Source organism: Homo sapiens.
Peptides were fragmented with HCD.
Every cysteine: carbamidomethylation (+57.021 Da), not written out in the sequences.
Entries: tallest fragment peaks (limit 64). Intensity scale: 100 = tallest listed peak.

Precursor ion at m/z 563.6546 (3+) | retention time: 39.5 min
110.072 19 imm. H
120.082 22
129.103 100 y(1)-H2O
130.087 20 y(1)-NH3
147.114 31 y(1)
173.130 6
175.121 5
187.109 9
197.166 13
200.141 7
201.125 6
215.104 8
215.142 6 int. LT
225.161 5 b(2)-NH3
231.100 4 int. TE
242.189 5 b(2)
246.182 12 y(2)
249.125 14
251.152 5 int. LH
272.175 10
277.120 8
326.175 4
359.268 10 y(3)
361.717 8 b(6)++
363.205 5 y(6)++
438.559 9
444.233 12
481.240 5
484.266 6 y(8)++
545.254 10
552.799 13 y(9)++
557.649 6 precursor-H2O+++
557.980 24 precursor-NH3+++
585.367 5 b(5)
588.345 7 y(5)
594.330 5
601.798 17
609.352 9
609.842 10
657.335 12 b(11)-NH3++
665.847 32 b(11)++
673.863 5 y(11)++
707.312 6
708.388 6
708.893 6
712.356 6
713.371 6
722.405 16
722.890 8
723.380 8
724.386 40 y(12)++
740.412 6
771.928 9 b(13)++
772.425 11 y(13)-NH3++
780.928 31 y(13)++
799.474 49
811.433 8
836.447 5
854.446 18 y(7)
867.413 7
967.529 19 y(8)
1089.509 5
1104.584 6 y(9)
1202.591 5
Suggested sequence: KLTELHLEHNDLVK (confidence 0.99)
PTMs: none
Precursor mass error: +9.6 ppm
Intensity explained: 59%
Protein's organism: Homo sapiens
Measured neutral mass: 1687.942 Da
Residues whose order the peaks leave open: E4-L5, N10-D11